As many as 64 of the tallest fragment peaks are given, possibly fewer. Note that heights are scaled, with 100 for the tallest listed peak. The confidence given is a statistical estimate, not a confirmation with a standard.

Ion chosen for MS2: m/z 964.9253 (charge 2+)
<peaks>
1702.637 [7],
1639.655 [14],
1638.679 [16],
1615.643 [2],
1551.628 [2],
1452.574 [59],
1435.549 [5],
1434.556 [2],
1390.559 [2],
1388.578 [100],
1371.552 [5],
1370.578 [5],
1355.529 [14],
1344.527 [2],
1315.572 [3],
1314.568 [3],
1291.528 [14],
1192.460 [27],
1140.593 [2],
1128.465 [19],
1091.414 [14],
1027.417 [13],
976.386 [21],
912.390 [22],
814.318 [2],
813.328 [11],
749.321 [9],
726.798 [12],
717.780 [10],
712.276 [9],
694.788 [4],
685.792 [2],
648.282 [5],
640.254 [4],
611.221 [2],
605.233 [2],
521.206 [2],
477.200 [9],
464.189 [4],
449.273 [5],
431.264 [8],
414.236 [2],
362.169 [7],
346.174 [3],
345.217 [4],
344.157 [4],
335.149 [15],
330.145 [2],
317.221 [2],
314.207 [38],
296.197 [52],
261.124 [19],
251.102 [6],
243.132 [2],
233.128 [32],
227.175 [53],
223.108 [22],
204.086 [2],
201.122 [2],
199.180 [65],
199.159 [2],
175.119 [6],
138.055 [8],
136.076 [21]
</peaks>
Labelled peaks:
y1 +R	175.119
y2 +C[Carbamidomethyl]	335.149
y3 +E	464.189
y4 +M[Oxidation]	611.221
y5 +T	712.276
y6 +T	813.328
y7 +Y	976.386
y8 +D	1091.414
y9 +T	1192.460
y10 +Y	1355.529
y11 +P	1452.574
y11^2	726.798
y12 +Y	1615.643
b2 +LI	227.175
b3 +S	314.207
y6-CH4SO	749.321
y7-CH4SO	912.390
y8-CH4SO	1027.417
y9-CH4SO	1128.465
y10-CH4SO	1291.528
y11-CH4SO	1388.578
y11-H2O	1434.556
y11-NH3	1435.549
y11-CH4SO^2	694.788
y11-H2O^2	717.780
y13-CH4SO	1638.679
b3-H2O	296.197
a2	199.180
int. IS	201.122
int. SY-CO	223.108
int. YP-CO	233.128
int. SY	251.102
int. YP	261.124
int. PYT	362.169
int. PYTD	477.200
immonium Y	136.076
Peptide call: LISYPYTDYTTM[Oxidation]EC[Carbamidomethyl]R - near certain
Modifications: oxidation on M12 and carbamidomethylation on C14
Molecular formula: C84H125N19O29S2
Error: +1.5 ppm
Bond coverage: 13 of 14
Source protein: Sushi, von Willebrand factor type A, EGF and pentraxin domain-containing protein 1 (DPMN_153624, A0A9D4J685)
Protein positions: 322-336
Taxon: Dreissena polymorpha
Order not shown by the fragments: none

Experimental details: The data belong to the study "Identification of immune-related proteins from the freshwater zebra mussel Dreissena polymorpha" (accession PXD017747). The sample derives from Dreissena polymorpha. Cleavage enzyme: trypsin. Acquisition was done on Q Exactive HF.